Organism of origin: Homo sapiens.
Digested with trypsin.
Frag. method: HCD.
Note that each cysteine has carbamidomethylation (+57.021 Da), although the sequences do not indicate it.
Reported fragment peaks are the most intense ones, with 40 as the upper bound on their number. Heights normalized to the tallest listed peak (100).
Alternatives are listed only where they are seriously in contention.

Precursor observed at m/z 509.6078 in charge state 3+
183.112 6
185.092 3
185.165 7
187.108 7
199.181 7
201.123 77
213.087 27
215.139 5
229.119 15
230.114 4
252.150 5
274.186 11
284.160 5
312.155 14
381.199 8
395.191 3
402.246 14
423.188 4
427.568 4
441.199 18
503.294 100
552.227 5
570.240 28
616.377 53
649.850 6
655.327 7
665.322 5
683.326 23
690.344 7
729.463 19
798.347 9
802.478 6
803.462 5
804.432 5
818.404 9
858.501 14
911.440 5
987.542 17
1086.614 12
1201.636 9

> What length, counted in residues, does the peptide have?
It has 13 residues.

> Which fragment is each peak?
185.092 -> int PD-CO; 201.123 -> a2; 213.087 -> int PD; 215.139 -> int IT; 229.119 -> b2; 230.114 -> int TQ; 252.150 -> y4^2+; 274.186 -> y2; 312.155 -> int PDV; 402.246 -> y3; 423.188 -> b4-H2O; 441.199 -> b4; 503.294 -> y4; 570.240 -> int PDVQ[+0.9840]E; 616.377 -> y5; 649.850 -> y11^2+; 683.326 -> int PDVQ[+0.9840]EL; 729.463 -> y6; 798.347 -> b7; 858.501 -> y7; 911.440 -> b8; 987.542 -> y8; 1086.614 -> y9; 1201.636 -> y10

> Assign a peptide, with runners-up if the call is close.
DLPDVQ[+0.9840]ELITQVR (firm, 99%)

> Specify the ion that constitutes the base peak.
m/z 503.294 is labelled y4, which refers to the last 4 residues (TQVR), charge 1+.